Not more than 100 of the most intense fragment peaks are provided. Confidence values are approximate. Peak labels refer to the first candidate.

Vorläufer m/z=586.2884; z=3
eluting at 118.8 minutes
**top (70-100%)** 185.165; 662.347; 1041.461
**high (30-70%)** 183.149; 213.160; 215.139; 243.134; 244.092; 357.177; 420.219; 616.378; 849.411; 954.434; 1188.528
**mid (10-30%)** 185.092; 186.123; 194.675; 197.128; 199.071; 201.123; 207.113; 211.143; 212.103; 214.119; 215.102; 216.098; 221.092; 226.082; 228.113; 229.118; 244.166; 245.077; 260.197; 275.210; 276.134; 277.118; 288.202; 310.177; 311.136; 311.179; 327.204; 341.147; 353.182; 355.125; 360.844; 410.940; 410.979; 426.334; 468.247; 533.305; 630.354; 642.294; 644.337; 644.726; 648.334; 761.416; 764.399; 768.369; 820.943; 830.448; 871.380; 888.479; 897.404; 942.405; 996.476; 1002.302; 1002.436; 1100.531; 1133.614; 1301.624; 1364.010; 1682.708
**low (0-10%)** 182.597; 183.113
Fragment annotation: 468.247 (y4); 768.369 (y6 +YH); 897.404 (y7 +E); 954.434 (y8 +G); 1041.461 (y9 +S); 1188.528 (y10 +F); 1301.624 (y11 +L); 213.160 (b2 +LV); 327.204 (b3 +N); 182.597 (y3-NH3++); 310.177 (b3-NH3); 185.165 (a2); 357.177 (internal NEL)
Candidate: LVNELFSGEYHSSFK
Chance of being right: 99%
Modifications: none; Chemical formula: C81H117N19O25; Theoretical neutral mass: 1755.8468 Da; Error: -1.9 ppm; Bonds covered: 9 of 14; Protein's organism: Chlorobaculum tepidum; Precursor neutral mass: 1755.843 Da; Order not shown by the fragments: L1-V2, Y10-H11, S12-K15
Probable co-eluting peptide: KYDLGASNFVELSSAR, charge 3, m/z 586.30; its peaks: 420.219 (y4); 533.305 (y5); 648.334 (b6); 662.347 (y6); 761.416 (y7); 849.411 (b8); 996.476 (b9)

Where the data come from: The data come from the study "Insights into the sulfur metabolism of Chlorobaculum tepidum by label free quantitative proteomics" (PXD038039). The sample was prepared from Chlorobaculum tepidum TLS. Conditions of this sample: material: whole cell lysate; time: 20 hours post incubation. Proteolysis: trypsin. Which fragmentation method? HCD.